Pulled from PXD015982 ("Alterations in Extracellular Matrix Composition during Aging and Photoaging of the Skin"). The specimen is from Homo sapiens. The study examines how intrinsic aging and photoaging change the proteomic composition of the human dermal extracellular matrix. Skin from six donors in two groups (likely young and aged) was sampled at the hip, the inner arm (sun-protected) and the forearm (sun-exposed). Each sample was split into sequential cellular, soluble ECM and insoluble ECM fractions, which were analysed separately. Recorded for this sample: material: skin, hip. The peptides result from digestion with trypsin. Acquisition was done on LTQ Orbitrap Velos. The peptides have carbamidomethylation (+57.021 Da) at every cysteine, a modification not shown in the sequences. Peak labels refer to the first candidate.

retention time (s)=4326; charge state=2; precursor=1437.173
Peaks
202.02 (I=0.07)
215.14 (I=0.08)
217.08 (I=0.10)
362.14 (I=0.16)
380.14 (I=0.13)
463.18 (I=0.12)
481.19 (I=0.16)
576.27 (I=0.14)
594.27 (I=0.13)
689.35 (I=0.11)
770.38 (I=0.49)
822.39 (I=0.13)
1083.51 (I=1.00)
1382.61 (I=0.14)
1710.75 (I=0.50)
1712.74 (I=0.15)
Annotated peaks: y7 770.38, y10 +PTD 1083.51, y13 +PSD 1382.61, y17 1710.75, b2 +TD 217.08, b3 +Y 380.14, b4 +T 481.19, b5 +L 594.27, b7 +LD 822.39, b3-H2O 362.14, b4-H2O 463.18, b5-H2O 576.27, b6-H2O 689.35, internal TL 215.14
Likeliest peptide: TDYTLLDVLEPGSSPSDPTDTGNFGFK (very likely, 90%)
Formula: C127H189N29O47 | Calculated monoisotopic mass: 2872.3291 Da | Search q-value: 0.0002 | Organism: Homo sapiens | Observed mass: 2872.331 Da | Residues whose order the peaks leave open: T1-D2, L6-D7, V8-E10, P11-S14, P15-D17, P18-D20, T21-K27